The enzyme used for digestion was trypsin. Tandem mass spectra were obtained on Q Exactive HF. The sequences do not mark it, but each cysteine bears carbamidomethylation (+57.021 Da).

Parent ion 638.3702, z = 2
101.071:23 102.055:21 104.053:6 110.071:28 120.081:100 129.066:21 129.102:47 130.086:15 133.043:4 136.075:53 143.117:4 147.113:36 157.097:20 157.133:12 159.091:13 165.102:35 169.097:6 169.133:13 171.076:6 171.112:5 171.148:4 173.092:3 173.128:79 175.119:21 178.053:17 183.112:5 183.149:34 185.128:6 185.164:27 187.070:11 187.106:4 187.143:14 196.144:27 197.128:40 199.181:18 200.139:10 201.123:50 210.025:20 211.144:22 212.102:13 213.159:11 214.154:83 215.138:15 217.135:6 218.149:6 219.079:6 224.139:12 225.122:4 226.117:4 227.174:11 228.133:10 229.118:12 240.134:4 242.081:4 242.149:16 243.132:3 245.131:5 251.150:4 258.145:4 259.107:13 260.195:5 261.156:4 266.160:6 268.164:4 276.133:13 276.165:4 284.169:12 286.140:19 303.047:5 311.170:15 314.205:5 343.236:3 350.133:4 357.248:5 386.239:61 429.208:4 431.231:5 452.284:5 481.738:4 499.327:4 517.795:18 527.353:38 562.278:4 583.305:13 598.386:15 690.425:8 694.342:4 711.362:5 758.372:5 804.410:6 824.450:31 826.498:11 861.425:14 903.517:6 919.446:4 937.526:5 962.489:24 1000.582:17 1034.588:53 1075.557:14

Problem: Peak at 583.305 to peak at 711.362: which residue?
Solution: The spacing of 128.057 matches glutamine (Q), whose residue mass is 128.059.

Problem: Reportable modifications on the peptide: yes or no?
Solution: The answer is no.

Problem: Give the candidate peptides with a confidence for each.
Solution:
* QIPIIQSTTFK: 0.99

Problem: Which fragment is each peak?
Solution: 147.113 y1, 583.305 y5, 711.362 y6, 824.450 y7, 937.526 y8, 1034.588 y9, 517.795 y9++, 242.149 b2, 452.284 b4, 129.102 y1-H2O, 130.086 y1-NH3, 694.342 y6-NH3, 224.139 b2-H2O, 225.122 b2-NH3, 101.071 a1, 214.154 a2, 120.081 imm(F)

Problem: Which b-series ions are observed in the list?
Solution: b2 and b4.

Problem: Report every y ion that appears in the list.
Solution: y1, y5, y6, y7, y8 and y9.